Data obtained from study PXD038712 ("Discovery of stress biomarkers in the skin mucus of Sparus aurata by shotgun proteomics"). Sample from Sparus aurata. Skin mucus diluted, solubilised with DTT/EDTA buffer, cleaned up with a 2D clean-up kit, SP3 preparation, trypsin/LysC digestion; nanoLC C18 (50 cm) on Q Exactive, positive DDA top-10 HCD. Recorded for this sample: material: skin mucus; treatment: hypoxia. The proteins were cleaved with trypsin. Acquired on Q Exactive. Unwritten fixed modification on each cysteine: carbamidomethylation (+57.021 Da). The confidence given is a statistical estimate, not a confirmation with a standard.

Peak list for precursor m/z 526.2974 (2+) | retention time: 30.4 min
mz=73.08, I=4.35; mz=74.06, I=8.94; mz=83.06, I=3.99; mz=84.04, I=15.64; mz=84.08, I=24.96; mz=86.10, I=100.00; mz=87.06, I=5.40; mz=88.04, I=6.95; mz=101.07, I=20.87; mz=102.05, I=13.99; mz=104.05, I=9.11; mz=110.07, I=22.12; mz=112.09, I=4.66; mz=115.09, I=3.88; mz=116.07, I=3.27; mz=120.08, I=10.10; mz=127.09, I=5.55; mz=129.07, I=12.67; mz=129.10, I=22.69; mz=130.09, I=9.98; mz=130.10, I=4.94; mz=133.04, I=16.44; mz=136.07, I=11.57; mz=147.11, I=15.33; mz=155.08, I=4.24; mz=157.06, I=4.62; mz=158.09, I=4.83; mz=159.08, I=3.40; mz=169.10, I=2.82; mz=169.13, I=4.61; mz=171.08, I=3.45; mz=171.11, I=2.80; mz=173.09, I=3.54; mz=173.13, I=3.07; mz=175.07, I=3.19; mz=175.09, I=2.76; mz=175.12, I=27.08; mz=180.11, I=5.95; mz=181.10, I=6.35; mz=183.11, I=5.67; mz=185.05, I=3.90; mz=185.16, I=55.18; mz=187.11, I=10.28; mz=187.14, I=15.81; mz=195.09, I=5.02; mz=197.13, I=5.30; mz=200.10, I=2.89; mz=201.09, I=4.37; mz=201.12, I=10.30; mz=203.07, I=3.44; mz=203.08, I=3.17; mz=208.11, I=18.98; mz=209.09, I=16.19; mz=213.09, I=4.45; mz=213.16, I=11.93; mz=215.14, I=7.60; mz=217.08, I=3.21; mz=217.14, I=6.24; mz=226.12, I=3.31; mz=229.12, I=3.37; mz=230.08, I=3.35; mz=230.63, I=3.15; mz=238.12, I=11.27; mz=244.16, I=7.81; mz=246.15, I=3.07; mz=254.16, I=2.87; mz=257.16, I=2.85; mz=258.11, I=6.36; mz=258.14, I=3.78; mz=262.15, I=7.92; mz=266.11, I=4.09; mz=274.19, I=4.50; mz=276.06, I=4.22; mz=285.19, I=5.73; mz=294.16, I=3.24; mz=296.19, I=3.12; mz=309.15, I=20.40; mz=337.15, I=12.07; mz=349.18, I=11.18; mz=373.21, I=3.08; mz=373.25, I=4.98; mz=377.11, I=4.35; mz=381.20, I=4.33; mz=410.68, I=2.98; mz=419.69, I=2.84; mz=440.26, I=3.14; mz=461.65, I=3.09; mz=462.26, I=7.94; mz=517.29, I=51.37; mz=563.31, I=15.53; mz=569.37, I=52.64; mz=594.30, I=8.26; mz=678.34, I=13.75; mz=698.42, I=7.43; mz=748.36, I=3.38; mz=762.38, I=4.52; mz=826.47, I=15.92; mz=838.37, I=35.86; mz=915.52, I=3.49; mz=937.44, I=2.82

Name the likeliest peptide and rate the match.
QPGAEPVVVR - near certain, 99%

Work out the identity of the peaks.
84.04	Imm-E-H2O
101.07	a1+
102.05	Imm-E
112.09	Imm-R-NH3
158.09	y1-NH3+
175.12	y1+
208.11	b2-H2O+
209.09	b2-NH3+
226.12	b2+
257.16	y2-NH3+
258.11	GAE internal
266.11	b3-NH3+
274.19	y2+
285.19	y5++
296.19	PVV internal
337.15	b4-NH3+
373.25	y3+
462.26	y9++
517.29	precursor-H2O++
569.37	y5+
698.42	y6+
826.47	y8+

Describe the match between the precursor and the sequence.
The error is -1.8 ppm relative to the theoretical m/z of 526.2984.

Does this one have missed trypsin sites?
There are none.